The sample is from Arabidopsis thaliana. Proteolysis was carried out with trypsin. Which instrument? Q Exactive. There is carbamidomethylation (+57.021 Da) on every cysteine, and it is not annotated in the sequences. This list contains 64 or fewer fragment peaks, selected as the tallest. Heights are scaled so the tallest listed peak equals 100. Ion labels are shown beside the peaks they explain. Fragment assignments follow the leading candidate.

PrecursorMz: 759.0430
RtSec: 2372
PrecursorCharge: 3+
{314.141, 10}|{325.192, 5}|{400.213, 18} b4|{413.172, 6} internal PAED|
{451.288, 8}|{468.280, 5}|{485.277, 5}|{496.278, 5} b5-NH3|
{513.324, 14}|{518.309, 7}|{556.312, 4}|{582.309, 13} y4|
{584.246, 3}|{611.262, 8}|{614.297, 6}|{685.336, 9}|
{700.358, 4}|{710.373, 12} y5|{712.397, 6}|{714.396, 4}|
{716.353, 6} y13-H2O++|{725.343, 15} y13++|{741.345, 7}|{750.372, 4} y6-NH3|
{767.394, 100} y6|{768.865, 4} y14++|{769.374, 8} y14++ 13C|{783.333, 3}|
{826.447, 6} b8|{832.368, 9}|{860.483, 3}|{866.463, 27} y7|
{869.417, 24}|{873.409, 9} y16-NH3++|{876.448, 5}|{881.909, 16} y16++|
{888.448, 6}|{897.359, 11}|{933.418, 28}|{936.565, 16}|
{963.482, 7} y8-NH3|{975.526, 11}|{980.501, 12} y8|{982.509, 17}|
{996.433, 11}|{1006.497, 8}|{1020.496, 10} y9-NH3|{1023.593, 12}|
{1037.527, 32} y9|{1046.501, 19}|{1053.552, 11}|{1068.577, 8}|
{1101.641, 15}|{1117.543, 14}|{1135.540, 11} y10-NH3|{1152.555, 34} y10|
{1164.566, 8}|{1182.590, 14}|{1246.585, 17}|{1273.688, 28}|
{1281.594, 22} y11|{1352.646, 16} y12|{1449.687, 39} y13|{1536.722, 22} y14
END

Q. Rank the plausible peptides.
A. SAIQLPESPAEDGNVGQMLYR, 99%

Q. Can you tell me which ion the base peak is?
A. The identity of the m/z 767.394 peak is y6: the last 6 residues (GQMLYR), charge 1+.